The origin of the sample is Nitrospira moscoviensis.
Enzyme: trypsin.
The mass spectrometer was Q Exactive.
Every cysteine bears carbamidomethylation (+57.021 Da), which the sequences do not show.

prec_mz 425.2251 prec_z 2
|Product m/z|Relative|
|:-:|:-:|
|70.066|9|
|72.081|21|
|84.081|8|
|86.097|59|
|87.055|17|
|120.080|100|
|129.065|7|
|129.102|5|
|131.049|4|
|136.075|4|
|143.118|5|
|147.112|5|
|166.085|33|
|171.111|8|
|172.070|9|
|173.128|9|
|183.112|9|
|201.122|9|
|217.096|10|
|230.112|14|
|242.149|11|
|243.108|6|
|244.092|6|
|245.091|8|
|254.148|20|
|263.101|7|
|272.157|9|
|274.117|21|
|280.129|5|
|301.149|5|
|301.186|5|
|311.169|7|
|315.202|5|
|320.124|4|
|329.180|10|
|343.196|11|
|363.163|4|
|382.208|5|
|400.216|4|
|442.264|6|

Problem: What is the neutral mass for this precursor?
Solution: 848.436 Da, from (m/z − 1.00728) × 2.

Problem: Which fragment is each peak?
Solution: y1+ +F at 166.09, y2+ +N at 280.13, b2+ +LS at 201.12, b3+ +A at 272.16, b4+ +A at 343.20, b5+ +V at 442.26, y2-NH3+ at 263.10, y3-NH3+ at 320.12, b2-H2O+ at 183.11, b3-H2O+ at 254.15, a2+ at 173.13, a4+ at 315.20, int. AG at 129.07, int. AV-CO at 143.12, int. AV at 171.11, int. GN at 172.07, int. SAA at 230.11, int. AAV at 242.15, int. AGN at 243.11, int. SAAV at 329.18, imm V at 72.08, imm L/I at 86.10, imm N at 87.06, imm F at 120.08

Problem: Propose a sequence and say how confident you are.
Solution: LSAAVAGNF
P(correct): 99%
Close rivals: n/a

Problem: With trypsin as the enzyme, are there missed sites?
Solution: The peptide contains none.

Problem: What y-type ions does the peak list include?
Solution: y1 and y2.

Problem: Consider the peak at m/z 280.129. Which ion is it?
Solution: What appears at m/z 280.129 is y2+, namely the last 2 residues (NF), charge 1+.

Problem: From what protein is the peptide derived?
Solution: Putative Lipoprotein, TraT related (NITMOv2_4833, A0A0K2GJT5), residues 228 to 236.